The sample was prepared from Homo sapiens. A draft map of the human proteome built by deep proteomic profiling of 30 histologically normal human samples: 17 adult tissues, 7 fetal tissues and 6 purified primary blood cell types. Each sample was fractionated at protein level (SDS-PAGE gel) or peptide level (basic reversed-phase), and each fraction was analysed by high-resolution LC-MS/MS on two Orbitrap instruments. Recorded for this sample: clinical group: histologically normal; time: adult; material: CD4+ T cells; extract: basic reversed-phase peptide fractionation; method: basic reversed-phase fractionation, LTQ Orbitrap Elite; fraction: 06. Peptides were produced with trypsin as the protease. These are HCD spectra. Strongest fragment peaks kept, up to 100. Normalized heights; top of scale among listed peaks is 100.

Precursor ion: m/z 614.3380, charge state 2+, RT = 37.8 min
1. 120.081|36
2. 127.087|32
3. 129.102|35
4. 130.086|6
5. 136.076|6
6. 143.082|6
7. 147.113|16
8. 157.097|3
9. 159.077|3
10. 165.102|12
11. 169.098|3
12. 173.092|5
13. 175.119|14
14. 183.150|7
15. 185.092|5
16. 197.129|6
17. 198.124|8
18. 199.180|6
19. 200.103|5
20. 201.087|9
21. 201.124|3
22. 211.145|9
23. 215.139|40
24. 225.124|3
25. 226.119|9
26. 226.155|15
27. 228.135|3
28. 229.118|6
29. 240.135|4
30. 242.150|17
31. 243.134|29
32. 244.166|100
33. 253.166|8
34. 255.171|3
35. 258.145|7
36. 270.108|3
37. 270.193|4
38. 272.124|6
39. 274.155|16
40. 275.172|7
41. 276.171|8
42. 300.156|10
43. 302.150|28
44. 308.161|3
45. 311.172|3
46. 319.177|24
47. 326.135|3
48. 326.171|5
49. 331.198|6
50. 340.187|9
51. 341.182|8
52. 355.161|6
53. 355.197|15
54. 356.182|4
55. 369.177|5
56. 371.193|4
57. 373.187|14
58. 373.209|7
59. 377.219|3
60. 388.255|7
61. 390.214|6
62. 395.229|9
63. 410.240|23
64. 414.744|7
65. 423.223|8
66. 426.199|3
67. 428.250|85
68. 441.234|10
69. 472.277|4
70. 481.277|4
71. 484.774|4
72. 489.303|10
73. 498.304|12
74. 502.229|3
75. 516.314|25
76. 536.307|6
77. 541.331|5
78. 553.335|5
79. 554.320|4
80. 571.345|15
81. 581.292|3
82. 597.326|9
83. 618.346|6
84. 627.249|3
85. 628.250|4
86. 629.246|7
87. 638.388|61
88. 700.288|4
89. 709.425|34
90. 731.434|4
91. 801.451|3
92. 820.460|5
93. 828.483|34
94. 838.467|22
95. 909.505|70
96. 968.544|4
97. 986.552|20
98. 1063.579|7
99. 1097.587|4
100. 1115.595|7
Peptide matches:
  (carb)-FKAEAPLPSPK - confident
PTMs: carbamylation on the N-terminus | Chemical formula: C57H90N14O16 | Calculated mass: 1226.6659 Da | Precursor mass error: -3.6 ppm | Taxon: Homo sapiens | Precursor neutral mass: 1226.661 Da
Marked peaks:
mz,ion
120.081,imm F
129.102,y1-H2O+
130.086,y1-NH3+
147.113,y1+
157.097,internal-PS-CO
169.098,internal-AP
173.092,internal-AE-CO
183.150,internal-PL-CO
185.092,internal-PS
201.087,internal-AE
211.145,internal-PL
226.155,y2-H2O+
244.166,y2+
272.124,internal-AEA
302.150,b2-NH3+
319.177,b2+
331.198,y3+
369.177,internal-AEAP
373.187,b3-NH3+
390.214,b3+
395.229,internal-PLPS
410.240,y4-H2O+
428.250,y4+
502.229,b4-NH3+
541.331,y5+
638.388,y6+
709.425,y7+
820.460,y8-H2O+
838.467,y8+
909.505,y9+